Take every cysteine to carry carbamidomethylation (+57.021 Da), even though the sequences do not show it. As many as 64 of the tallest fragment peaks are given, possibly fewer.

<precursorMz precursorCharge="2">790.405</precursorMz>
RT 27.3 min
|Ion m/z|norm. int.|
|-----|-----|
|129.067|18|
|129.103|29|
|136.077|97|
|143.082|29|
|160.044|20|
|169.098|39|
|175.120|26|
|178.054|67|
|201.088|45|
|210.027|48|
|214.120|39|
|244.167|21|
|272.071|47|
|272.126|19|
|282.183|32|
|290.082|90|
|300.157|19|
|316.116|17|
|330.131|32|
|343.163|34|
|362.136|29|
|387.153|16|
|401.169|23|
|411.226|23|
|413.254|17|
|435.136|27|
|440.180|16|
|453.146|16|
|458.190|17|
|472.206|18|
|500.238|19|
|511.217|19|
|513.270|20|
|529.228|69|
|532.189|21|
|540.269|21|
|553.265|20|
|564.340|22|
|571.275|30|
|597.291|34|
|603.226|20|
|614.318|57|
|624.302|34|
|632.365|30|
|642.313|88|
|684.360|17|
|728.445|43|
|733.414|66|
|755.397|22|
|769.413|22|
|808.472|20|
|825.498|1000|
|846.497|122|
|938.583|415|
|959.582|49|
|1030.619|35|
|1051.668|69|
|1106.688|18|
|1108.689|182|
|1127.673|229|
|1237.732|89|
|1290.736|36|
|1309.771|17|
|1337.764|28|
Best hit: ECYPAILTTGDIVK - 99%
PTMs: only the fixed ones
Monoisotopic mass: 1578.7963 Da
Intensity explained: 25%
Backbone bonds with an ion: 7 of 13
Residues whose order the peaks leave open: E1-C2, T9-K14
Explained peaks:
| m/z | ion |
|---|---|
| 632.365 | y6 |
| 733.414 | y7 +T |
| 846.497 | y8 +L |
| 959.582 | y9 +I |
| 1030.619 | y10 +A |
| 1127.673 | y11 +P |
| 564.340 | y11^2 |
| 1290.736 | y12 +Y |
| 290.082 | b2 +EC |
| 453.146 | b3 +Y |
| 129.103 | y1-H2O |
| 272.071 | b2-H2O |
| 435.136 | b3-H2O |
| 532.189 | b4-H2O |
| 603.226 | b5-H2O |
| 282.183 | int(PAI) |
| 136.077 | imm(Y) |
Probably co-isolated: AAAEEGILPGGGVGLIR (2+, m/z 790.44): b2 143.082, y1 175.120, b3 214.120, b4 343.163, b5 472.206, b6 529.228, b7 642.313, y8 728.445, b8 755.397, y9 825.498, y10 938.583, y11 1051.668, y12 1108.689, y13 1237.732

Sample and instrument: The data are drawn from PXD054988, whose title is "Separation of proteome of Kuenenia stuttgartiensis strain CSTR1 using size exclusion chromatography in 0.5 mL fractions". Derived from Candidatus Kuenenia stuttgartensis. Recorded for this sample: run type: fraction series; strain: CSTR1; material: cell extract; extract: size exclusion fraction F3 (0.5 mL); fraction: F3. The enzyme used for digestion was trypsin. Instrument: Orbitrap Fusion (fragmentation by HCD).